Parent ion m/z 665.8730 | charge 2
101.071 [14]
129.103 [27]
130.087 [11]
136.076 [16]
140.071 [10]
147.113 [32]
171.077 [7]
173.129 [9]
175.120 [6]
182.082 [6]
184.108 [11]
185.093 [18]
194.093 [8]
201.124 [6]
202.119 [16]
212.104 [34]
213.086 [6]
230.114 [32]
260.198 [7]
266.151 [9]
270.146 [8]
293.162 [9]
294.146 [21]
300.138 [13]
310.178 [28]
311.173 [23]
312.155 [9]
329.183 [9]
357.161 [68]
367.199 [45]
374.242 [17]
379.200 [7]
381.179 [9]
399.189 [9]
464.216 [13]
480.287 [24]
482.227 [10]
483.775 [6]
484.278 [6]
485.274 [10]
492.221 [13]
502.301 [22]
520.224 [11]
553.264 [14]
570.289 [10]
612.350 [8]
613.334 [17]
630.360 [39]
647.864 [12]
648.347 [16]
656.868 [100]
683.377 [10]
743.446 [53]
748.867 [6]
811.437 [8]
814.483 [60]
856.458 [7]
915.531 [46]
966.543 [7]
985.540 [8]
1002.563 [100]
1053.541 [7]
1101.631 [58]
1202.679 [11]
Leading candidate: QTVSTALQQNLK
Posterior probability: 0.99
PTMs: none | Matched intensity: 64% | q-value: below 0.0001 | Source protein: Protein-export membrane protein SecF (secF, Q72B21) | Neutral mass: 1329.731 Da | Order taken from the database: none
Explained peaks: 101.071 = a1 | 129.103 = y1-H2O | 130.087 = y1-NH3 | 147.113 = y1 | 173.129 = internal TV-CO | 201.124 = internal TV | 202.119 = a2 | 212.104 = b2-H2O | 213.086 = b2-NH3 | 230.114 = b2 | 260.198 = y2 | 311.173 = b3-H2O | 312.155 = b3-NH3 | 329.183 = b3 | 374.242 = y3 | 399.189 = b4-NH3 | 485.274 = y4-NH3 | 502.301 = y4 | 570.289 = b6-H2O | 613.334 = y5-NH3 | 630.360 = y5 | 656.868 = precursor-H2O++ | 683.377 = b7-H2O | 743.446 = y6 | 811.437 = b8-H2O | 814.483 = y7 | 915.531 = y8 | 985.540 = y9-NH3 | 1002.563 = y9 | 1053.541 = b10-H2O | 1101.631 = y10 | 1202.679 = y11

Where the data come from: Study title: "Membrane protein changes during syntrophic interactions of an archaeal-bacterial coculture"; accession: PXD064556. Organisms in this study: Nitratidesulfovibrio vulgaris str. Hildenborough and Methanococcus maripaludis S2. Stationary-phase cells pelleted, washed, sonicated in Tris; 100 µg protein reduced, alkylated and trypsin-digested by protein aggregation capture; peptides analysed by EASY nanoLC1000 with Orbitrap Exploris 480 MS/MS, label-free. Sample details: material: whole cells; medium: CCMA medium, anaerobic, 37 °C; time: stationary phase. Cleavage enzyme: trypsin. Fragment spectra were generated by HCD and measured on Orbitrap Exploris 480.